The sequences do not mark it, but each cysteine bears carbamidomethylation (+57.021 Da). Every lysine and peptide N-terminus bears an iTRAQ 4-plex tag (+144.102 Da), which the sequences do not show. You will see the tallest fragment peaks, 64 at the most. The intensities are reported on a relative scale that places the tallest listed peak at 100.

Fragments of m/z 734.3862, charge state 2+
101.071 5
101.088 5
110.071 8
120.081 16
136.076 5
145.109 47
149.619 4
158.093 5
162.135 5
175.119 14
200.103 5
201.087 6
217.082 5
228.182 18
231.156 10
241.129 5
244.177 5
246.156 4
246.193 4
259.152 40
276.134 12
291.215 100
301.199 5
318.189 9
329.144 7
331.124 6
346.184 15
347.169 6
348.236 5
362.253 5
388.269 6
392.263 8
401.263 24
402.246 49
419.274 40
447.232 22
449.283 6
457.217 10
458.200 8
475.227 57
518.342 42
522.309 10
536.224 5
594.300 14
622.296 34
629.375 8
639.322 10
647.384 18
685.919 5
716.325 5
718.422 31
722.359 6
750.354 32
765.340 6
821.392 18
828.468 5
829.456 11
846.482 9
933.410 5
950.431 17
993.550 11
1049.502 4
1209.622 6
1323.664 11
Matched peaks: y1 +K at 291.215 | y2 +Q at 419.274 | y3 +V at 518.342 | y4 +E at 647.384 | y5 +A at 718.422 | y6 +Q at 846.482 | y7 +F at 993.550 | y9 +SE at 1209.622 | b1 +N at 259.152 | b2 +S at 346.184 | b3 +E at 475.227 | b4 +F at 622.296 | b5 +Q at 750.354 | b6 +A at 821.392 | b7 +E at 950.431 | b8 +V at 1049.502 | y2-H2O at 401.263 | y2-NH3 at 402.246 | y4-H2O at 629.375 | y6-H2O at 828.468 | y6-NH3 at 829.456 | b3-H2O at 457.217 | b3-NH3 at 458.200 | b7-NH3 at 933.410 | a1 at 231.156 | a2 at 318.189 | a3 at 447.232 | a4 at 594.300 | a5 at 722.359 | int. QA at 200.103 | int. AE at 201.087 | int. SE at 217.082 | int. FQ at 276.134 | int. QAE at 329.144 | int. FQA at 347.169 | Q immonium at 101.071 | F immonium at 120.081 | intact tag at 145.109
Suggested sequence: NSEFQAEVQK
Conf.: confident
PTMs: only the fixed ones; Molecular formula: C58[13C]6H102N16[15N]2O21; Precursor error: -2.1 ppm; Explained intensity: 81%; Backbone bonds with an ion: 9 of 9; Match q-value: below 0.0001; Neutral mass: 1466.758 Da; Residues whose order the peaks leave open: none

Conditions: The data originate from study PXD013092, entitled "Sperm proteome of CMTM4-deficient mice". Origin (species): Mus musculus. Conditions of this sample: material: sperm; itraq mix: Cmtm4 knockout and wild type. Digest: trypsin. Which instrument? Q Exactive.